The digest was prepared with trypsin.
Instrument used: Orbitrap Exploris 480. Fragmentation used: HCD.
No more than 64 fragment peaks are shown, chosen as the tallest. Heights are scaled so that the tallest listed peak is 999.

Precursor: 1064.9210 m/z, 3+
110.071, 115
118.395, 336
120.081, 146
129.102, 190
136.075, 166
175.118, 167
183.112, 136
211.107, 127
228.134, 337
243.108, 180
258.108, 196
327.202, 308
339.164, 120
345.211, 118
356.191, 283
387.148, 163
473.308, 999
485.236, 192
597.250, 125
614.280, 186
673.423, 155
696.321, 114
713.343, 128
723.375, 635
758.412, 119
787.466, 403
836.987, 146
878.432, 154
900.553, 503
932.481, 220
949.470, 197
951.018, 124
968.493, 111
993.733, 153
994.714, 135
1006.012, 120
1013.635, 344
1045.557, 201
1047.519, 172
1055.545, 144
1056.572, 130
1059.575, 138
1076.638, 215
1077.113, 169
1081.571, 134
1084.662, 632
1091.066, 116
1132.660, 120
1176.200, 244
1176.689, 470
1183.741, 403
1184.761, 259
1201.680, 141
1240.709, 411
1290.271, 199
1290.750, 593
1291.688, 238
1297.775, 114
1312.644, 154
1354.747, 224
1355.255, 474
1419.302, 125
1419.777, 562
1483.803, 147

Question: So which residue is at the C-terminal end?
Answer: Lysine, symbol K.

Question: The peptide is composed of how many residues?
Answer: Residue count: 29.

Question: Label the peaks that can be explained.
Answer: 473.308: y4; 1084.662: y10; 900.553: y8; 1355.255: y25++ isotope; 1240.709: y23++; 1183.741: y11; 787.466: y7; 1013.635: y9; 228.134: b2; 327.202: int. PTK; 356.191: b3; 1176.200: y22++; 1354.747: y25++; 258.108: int. QE; 485.236: b4; 129.102: y1-H2O; 614.280: b5; 243.108: int. NQ; 387.148: int. QEE; 673.423: y6; 1312.644: b11; 1081.571: b20-H2O++; 713.343: b6; 211.107: b2-NH3; 1419.302: y26++; 597.250: b5-NH3; 1132.660: y21++; 339.164: b3-NH3; 696.321: b6-NH3

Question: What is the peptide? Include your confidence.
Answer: LNQEEVESLNRPITGSEIVAIINSLPTKK
Assignment confidence: secure
Alternatives: none in contention

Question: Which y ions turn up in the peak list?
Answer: y4, y6, y7, y8, y9, y10, y11, y21, y22, y23, y25 and y26.

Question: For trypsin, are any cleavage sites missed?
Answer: 1, namely after K28.

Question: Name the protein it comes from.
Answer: LINE-1 retrotransposable element ORF2 protein (O00370), residues 441 to 469.